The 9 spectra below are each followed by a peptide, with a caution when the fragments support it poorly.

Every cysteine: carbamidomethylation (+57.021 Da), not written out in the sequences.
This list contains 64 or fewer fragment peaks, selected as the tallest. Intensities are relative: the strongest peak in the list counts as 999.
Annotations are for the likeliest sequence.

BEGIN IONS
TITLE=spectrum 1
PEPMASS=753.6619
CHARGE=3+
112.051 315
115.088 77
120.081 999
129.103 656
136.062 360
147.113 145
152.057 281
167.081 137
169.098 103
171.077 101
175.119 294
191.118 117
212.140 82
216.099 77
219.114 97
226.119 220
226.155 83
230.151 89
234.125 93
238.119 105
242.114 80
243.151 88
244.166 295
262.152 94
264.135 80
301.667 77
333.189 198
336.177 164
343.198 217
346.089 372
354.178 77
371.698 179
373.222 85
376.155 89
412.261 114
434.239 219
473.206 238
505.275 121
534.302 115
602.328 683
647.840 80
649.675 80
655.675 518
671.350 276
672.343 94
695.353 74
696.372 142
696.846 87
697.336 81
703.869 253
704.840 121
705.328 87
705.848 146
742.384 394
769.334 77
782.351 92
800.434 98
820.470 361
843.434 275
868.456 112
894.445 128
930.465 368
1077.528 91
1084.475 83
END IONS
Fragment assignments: 120.08 immonium F | 169.10 internal PA | 175.12 y1 | 212.14 b2-H2O | 216.10 internal NT | 230.15 b2 | 262.15 y2 | 301.67 y6²⁺ | 333.19 y3 | 336.18 y7-H3PO4²⁺ | 371.70 y8-H3PO4²⁺ | 412.26 b4-H2O | 434.24 y4 | 505.28 y5 | 602.33 y6 | 671.35 y7-H3PO4 | 672.34 y7-H3PO4+i | 696.85 b14-H3PO4²⁺ | 697.34 b14-H3PO4²⁺+i | 742.38 y8-H3PO4 | 769.33 y7 | 782.35 b7 | 843.43 y9-H3PO4 | 930.47 y10-H3PO4 | 1077.53 y11-H3PO4 | 1084.48 b10
Shortlist:
#1 KTSIS[Phospho]ANTSNFSTAS[Phospho]PATASR | 45%
#2 KTS[Phospho]ISANTSNFSTAS[Phospho]PATASR | 40%
#3 KTSISANTS[Phospho]NFSTAS[Phospho]PATASR | 5%
#4 KTSISANT[Phospho]SNFSTAS[Phospho]PATASR | 5%

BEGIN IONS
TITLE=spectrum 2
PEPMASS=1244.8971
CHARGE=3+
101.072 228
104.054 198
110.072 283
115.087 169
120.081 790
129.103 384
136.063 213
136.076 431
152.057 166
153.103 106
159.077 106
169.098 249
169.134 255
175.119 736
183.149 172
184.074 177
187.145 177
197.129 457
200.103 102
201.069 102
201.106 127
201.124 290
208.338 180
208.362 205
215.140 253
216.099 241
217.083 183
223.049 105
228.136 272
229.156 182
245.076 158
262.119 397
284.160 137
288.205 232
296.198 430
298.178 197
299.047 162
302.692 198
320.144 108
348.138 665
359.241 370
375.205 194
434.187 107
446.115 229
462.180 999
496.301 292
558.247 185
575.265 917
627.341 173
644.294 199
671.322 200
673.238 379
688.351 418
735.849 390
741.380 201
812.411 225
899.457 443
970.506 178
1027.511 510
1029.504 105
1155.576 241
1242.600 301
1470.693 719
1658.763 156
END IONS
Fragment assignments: 101.07 immonium Q | 104.05 immonium M | 110.07 immonium H | 120.08 immonium F | 159.08 internal TG | 169.13 internal PV-CO | 175.12 y1 | 197.13 internal PV | 200.10 internal AQ | 201.07 b2-H3PO4 | 201.12 internal VT | 216.10 internal QS | 217.08 internal SE | 228.14 internal NL | 262.12 internal FN | 284.16 internal SPV | 288.21 y2 | 298.18 internal PVT | 299.05 b2 | 348.14 b3-H3PO4 | 359.24 y3 | 375.21 internal FNL | 446.12 b3 | 462.18 b4-H3PO4 | 496.30 y4 | 575.27 b5-H3PO4 | 627.34 y5 | 673.24 b5 | 688.35 b6-H3PO4 | 735.85 y14²⁺ | 741.38 y6 | 812.41 y7 | 899.46 y8 | 970.51 y9 | 1027.51 y10 | 1155.58 y11 | 1242.60 y12 | 1470.69 y14 | 1658.76 y16
Shortlist:
#1 S[Phospho]MFNLLCVSETAQSPVTGASTPMSQGASANMHALR via the M+1 peak | 99%
PTMs: phosphorylation on S1
Order not fixed by the main ion series: S1-M2, N4-L5, L6-A19, S20-T21, P22-M23

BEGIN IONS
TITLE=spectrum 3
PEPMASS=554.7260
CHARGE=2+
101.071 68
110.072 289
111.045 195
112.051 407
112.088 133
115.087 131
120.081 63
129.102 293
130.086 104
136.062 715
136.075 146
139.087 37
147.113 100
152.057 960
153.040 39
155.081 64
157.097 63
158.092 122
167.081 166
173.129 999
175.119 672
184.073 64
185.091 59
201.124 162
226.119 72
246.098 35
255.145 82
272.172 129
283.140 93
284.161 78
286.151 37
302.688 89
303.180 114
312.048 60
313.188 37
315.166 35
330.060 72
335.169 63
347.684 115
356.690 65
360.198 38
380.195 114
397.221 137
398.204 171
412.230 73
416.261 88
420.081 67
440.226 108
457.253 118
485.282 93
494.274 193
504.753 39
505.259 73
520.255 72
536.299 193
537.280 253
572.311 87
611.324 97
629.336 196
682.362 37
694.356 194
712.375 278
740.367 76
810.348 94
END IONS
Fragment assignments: 101.07 immonium Q | 112.09 immonium R-NH3 | 158.09 y1-NH3 | 173.13 a2 | 175.12 y1 | 201.12 b2 | 284.16 b3-H3PO4 | 286.15 y2-NH3 | 303.18 y2 | 315.17 y6-H3PO4²⁺ | 416.26 y3 | 485.28 y4-H3PO4 | 572.31 y5-H3PO4 | 629.34 y6-H3PO4 | 810.35 y7-H3PO4
Shortlist:
#1 SLT[Phospho]GSS[Phospho]LQR | 75%
#2 SLT[Phospho]GS[Phospho]SLQR | 20%

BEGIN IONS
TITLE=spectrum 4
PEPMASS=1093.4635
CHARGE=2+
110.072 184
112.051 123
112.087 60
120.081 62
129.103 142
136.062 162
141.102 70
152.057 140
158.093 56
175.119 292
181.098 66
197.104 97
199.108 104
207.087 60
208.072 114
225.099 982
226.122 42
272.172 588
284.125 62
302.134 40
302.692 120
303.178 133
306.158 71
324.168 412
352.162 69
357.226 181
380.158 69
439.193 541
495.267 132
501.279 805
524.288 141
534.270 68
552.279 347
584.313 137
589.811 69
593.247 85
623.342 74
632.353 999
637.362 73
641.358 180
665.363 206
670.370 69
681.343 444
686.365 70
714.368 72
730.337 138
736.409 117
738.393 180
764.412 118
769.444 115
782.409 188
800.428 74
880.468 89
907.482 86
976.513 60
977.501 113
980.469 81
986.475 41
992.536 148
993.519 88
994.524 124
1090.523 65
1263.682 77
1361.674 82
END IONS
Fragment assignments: nothing assigned
Shortlist: not identified

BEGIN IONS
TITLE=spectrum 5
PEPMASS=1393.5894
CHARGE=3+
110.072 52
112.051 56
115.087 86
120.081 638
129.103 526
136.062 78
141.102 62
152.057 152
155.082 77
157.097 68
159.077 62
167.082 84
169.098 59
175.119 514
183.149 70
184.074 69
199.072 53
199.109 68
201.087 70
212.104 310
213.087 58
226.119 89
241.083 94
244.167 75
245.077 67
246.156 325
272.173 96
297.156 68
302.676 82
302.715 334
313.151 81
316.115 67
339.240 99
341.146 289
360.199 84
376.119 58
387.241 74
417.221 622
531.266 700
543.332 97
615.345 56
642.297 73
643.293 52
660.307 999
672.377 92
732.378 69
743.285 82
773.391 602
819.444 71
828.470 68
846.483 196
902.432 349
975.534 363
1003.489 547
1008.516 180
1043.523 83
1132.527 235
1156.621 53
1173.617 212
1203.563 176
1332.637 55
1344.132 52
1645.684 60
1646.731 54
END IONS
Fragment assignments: nothing assigned
Shortlist: unknown

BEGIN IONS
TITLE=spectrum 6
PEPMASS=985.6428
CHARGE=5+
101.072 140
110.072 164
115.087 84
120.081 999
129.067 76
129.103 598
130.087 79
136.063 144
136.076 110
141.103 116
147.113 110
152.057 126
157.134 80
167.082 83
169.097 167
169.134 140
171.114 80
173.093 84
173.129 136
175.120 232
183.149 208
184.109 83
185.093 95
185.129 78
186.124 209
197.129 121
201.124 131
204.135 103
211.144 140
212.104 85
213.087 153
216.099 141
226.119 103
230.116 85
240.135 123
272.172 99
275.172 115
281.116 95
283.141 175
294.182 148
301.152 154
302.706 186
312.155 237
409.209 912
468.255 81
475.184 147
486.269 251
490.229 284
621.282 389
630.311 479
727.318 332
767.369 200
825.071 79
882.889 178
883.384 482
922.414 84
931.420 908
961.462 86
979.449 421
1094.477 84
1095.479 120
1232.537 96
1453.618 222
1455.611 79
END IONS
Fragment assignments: nothing assigned
Shortlist: not identified

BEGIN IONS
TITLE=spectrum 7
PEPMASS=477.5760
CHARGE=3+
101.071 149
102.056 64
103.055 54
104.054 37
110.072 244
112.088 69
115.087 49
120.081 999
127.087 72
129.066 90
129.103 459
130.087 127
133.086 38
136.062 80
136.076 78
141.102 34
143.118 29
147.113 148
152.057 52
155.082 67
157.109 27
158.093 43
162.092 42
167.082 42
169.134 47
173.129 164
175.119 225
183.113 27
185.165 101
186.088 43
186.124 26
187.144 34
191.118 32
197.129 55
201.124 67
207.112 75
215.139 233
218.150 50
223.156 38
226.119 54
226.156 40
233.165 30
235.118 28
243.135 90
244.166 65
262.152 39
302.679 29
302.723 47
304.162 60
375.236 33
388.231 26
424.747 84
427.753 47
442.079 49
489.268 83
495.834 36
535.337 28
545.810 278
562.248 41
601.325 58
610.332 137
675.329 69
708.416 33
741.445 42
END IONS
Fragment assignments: 102.06 immonium E | 110.07 immonium H | 112.09 immonium R-NH3 | 157.11 y1-H2O | 158.09 y1-NH3 | 175.12 y1 | 215.14 a2 | 243.14 b2 | 262.15 y2 | 424.75 y7-H3PO4²⁺ | 489.27 y8-H3PO4²⁺ | 545.81 y9-H3PO4²⁺ | 610.33 y10-H3PO4²⁺
Shortlist:
#1 LELET[Phospho]IRPHSR | 80%
#2 LELETIRPHS[Phospho]R | 15%

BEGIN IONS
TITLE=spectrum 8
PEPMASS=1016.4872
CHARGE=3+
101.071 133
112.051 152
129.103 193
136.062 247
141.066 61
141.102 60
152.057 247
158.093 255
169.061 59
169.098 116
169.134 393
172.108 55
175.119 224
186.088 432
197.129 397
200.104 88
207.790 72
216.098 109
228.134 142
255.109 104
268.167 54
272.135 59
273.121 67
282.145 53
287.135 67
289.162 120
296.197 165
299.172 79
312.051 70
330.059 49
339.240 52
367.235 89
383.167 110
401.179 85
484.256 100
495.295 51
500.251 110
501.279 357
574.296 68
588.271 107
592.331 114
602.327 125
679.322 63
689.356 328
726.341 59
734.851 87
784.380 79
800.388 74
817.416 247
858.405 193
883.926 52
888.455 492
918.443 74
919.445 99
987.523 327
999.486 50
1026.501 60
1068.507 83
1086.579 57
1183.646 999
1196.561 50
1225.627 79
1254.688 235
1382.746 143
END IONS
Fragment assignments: 101.07 immonium Q | 141.10 internal PA-CO | 158.09 a2 | 169.06 b2-NH3 | 169.10 internal PA | 169.13 internal PV-CO | 172.11 internal QA-CO | 175.12 y1 | 186.09 b2 | 197.13 internal PV | 200.10 internal QA | 216.10 internal SQ | 228.13 internal QV | 255.11 b3-H2O | 268.17 internal APV | 272.14 internal DR | 273.12 b3 | 287.14 internal ASQ | 296.20 internal PVV | 299.17 internal VQA | 367.24 internal APVV | 383.17 b4-H2O | 401.18 b4 | 484.26 y4-NH3 | 495.30 internal PVVAQ | 500.25 b5 | 501.28 y4 | 592.33 y11²⁺ | 602.33 y5 | 689.36 y6 | 734.85 b15-H3PO4²⁺ | 784.38 b16-H3PO4²⁺ | 800.39 y7-NH3 | 817.42 y7 | 858.41 b8 | 883.93 b18-H3PO4²⁺ | 888.46 y8 | 987.52 y9 | 1026.50 b10 | 1086.58 y10 | 1183.65 y11 | 1225.63 y24-H3PO4²⁺ | 1254.69 y12 | 1382.75 y13
Shortlist:
#1 NASQVSDRPAS[Phospho]STGQVQAPVVAQSTPTQR | 45%
#2 NASQVSDRPASS[Phospho]TGQVQAPVVAQSTPTQR | 35%
#3 NASQVSDRPASST[Phospho]GQVQAPVVAQSTPTQR | 20%

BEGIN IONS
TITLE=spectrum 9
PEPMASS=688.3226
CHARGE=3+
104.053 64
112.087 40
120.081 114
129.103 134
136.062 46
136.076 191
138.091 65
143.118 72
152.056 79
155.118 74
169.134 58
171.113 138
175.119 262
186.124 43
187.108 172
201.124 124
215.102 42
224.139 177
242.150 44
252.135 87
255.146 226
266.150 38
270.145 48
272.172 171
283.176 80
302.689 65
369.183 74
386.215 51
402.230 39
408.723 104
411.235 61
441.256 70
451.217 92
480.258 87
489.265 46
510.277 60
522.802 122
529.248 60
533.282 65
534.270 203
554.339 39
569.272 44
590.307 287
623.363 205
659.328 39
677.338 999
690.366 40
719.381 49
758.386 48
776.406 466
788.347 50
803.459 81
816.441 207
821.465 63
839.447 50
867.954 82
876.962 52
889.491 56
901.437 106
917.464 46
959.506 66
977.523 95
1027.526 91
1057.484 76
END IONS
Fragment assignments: nothing assigned
Shortlist: none found

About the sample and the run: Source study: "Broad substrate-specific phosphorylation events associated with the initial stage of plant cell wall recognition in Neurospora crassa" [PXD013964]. Sample origin: Neurospora crassa. Spectra from Q Exactive.